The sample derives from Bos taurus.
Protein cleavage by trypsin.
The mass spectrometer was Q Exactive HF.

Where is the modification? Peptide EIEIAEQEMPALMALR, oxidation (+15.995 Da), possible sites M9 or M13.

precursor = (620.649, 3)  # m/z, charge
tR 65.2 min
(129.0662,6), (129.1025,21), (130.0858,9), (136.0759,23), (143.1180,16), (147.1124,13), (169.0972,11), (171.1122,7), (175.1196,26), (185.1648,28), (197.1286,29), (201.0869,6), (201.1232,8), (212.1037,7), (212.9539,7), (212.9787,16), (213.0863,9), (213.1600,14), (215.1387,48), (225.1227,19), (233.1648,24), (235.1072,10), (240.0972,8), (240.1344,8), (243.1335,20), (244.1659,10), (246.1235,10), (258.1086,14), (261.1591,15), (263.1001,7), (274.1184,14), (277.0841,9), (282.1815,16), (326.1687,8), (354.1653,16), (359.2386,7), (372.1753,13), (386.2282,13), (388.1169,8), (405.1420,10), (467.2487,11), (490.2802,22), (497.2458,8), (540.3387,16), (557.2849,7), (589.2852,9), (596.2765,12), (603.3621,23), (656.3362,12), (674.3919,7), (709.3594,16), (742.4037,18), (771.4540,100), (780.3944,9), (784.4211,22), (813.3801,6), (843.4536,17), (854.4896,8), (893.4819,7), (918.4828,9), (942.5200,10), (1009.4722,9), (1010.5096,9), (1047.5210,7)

The location is M9: EIEIAEQEM[+15.9949]PALMALR. y4 at 490.2802, y5 at 603.3621 and y7 at 771.4540 can be explained by M9 but not by M13.

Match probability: 0.99
Fragment annotation: y1 at 175.1196 | a2 at 215.1387 | b2-H2O at 225.1227 | b2 at 243.1335 | int. PAL at 282.1815 | b3-H2O at 354.1653 | y3 at 359.2386 | b3 at 372.1753 | y7++ at 386.2282 | int. QEM[+15.9949] at 405.1420 | b4-H2O at 467.2487 | y4 at 490.2802 | y5 at 603.3621 | y6 at 674.3919 | y7 at 771.4540 | y8-CH4SO at 854.4896 | y8 at 918.4828 | y9 at 1047.5210